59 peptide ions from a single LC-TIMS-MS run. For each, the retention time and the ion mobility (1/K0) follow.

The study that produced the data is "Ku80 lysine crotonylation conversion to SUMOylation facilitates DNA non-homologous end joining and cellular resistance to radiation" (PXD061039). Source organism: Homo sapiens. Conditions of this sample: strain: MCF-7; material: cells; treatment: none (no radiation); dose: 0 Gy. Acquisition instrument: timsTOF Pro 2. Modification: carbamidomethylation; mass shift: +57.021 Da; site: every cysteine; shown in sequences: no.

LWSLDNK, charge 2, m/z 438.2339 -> 1/K0 0.789, RT 24.8 min
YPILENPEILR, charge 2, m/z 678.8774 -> 1/K0 0.988, RT 51.3 min
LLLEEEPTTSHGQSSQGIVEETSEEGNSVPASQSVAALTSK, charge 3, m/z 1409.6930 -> 1/K0 1.173, RT 53.3 min
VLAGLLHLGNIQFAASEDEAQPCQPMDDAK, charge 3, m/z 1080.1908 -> 1/K0 1.075, RT 68.9 min
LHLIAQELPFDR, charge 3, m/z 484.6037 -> 1/K0 0.775, RT 48.2 min
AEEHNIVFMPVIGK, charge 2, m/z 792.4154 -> 1/K0 1.054, RT 46.7 min
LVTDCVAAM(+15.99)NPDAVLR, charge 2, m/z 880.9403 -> 1/K0 1.113, RT 40.4 min
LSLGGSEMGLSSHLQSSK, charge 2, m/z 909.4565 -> 1/K0 1.200, RT 33.4 min
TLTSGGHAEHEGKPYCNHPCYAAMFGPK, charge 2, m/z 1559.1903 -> 1/K0 1.353, RT 16.5 min
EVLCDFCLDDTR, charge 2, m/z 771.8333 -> 1/K0 1.049, RT 45.4 min
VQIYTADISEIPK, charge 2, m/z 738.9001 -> 1/K0 1.055, RT 46.7 min
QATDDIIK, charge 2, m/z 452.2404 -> 1/K0 0.821, RT 34.6 min
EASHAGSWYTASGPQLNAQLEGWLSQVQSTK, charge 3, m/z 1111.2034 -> 1/K0 1.078, RT 76.0 min
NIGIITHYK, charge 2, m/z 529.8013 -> 1/K0 0.884, RT 15.7 min
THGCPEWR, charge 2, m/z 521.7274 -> 1/K0 0.832, RT 1.9 min
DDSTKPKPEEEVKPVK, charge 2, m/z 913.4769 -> 1/K0 1.100, RT 5.8 min
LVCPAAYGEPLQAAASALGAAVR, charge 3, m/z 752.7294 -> 1/K0 1.024, RT 79.1 min
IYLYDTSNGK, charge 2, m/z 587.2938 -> 1/K0 0.912, RT 19.8 min
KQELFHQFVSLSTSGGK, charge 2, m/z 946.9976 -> 1/K0 1.145, RT 34.7 min
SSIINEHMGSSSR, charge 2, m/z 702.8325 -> 1/K0 1.000, RT 8.6 min
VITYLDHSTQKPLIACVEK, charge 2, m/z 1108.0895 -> 1/K0 1.300, RT 33.2 min
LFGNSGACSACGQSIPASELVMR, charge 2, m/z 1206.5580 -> 1/K0 1.263, RT 53.1 min
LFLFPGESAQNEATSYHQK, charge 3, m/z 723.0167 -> 1/K0 0.966, RT 42.2 min
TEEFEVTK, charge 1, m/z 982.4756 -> 1/K0 1.160, RT 11.1 min
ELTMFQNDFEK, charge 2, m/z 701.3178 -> 1/K0 1.016, RT 45.4 min
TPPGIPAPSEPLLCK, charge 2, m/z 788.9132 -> 1/K0 1.060, RT 45.1 min
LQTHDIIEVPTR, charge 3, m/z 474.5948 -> 1/K0 0.774, RT 26.8 min
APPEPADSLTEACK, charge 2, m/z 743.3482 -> 1/K0 1.009, RT 19.7 min
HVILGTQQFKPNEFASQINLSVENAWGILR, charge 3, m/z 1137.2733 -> 1/K0 1.125, RT 79.4 min
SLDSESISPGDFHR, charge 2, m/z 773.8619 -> 1/K0 1.048, RT 25.0 min
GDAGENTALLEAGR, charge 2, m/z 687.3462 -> 1/K0 0.957, RT 20.2 min
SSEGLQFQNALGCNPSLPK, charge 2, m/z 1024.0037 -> 1/K0 1.198, RT 48.9 min
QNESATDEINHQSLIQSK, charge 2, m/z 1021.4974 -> 1/K0 1.177, RT 18.4 min
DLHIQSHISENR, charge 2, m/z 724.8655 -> 1/K0 1.017, RT 9.5 min
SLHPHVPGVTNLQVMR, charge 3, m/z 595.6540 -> 1/K0 0.830, RT 31.4 min
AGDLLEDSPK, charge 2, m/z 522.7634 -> 1/K0 0.878, RT 16.2 min
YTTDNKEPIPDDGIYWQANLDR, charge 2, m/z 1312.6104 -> 1/K0 1.295, RT 49.4 min
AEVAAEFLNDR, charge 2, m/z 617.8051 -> 1/K0 0.934, RT 32.9 min
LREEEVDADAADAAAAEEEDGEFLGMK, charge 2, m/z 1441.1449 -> 1/K0 1.346, RT 54.8 min
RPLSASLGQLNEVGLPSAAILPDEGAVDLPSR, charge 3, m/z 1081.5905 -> 1/K0 1.092, RT 75.6 min
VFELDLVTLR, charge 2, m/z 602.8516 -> 1/K0 0.927, RT 68.9 min
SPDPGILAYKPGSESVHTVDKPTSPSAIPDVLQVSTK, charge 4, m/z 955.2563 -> 1/K0 1.093, RT 53.7 min
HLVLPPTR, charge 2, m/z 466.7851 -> 1/K0 0.830, RT 11.9 min
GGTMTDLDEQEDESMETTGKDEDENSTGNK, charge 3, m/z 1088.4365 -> 1/K0 1.052, RT 23.1 min
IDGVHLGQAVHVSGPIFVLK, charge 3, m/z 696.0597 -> 1/K0 0.969, RT 57.2 min
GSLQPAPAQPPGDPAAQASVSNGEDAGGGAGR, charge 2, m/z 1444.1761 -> 1/K0 1.319, RT 28.2 min
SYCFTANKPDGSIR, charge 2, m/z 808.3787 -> 1/K0 1.059, RT 16.8 min
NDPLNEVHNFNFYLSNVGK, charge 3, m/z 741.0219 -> 1/K0 0.886, RT 63.7 min
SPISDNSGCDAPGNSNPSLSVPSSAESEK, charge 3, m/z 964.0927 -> 1/K0 1.004, RT 30.3 min
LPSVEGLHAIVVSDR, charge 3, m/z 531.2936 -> 1/K0 0.793, RT 45.4 min
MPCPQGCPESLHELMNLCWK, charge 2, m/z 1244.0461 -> 1/K0 1.283, RT 62.2 min
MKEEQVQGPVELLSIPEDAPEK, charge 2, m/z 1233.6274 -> 1/K0 1.316, RT 54.9 min
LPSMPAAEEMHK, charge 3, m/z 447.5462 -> 1/K0 0.773, RT 20.2 min
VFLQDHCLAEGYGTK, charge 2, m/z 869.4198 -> 1/K0 1.140, RT 28.2 min
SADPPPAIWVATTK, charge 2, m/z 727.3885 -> 1/K0 0.999, RT 40.5 min
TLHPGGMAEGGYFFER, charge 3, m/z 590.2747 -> 1/K0 0.845, RT 38.4 min
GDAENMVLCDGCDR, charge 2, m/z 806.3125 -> 1/K0 1.031, RT 22.8 min
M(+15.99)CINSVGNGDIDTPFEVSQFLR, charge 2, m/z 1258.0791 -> 1/K0 1.307, RT 75.9 min
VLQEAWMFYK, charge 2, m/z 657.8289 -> 1/K0 0.966, RT 53.6 min